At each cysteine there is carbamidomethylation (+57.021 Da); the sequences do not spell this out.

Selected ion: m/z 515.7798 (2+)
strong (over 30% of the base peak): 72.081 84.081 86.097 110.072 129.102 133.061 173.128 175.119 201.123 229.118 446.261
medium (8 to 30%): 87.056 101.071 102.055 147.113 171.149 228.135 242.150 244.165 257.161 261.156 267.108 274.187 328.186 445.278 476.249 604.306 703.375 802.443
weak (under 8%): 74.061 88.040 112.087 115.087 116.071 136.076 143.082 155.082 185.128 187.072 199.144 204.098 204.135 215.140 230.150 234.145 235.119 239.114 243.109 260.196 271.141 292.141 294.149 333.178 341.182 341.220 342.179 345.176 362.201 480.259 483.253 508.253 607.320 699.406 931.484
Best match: VEVVQNQSK, probability 99%
Mods: none | Calculated mass: 1029.5455 Da | Error: -0.4 ppm | Share of listed intensity explained: 44% | Backbone bonds with an ion: 8 of 8 | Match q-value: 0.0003 | Organism: Canis lupus | Observed mass: 1029.545 Da | Order not fixed by the main ion series: none
Peak labels: 72.081 immonium V; 84.081 immonium K-NH3; 87.056 immonium N; 101.071 immonium Q; 102.055 immonium E; 129.102 y1-H2O; 147.113 y1; 201.123 a2; 229.118 b2; 234.145 y2; 328.186 b3; 342.179 int(VQN); 345.176 y3-NH3; 362.201 y3; 476.249 y4; 604.306 y5; 703.375 y6; 802.443 y7; 931.484 y8

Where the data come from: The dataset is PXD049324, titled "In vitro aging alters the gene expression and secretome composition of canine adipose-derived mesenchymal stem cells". This sample is of Canis lupus familiaris origin. The sample: strain: adipose-derived mesenchymal stem cells; material: secretome (conditioned culture medium); health: healthy donor; medium: serum-free DMEM low glucose, 48 h; extract: TCA/deoxycholate protein precipitation, trypsin digest. The digestion used trypsin. These spectra were measured on Q Exactive Plus.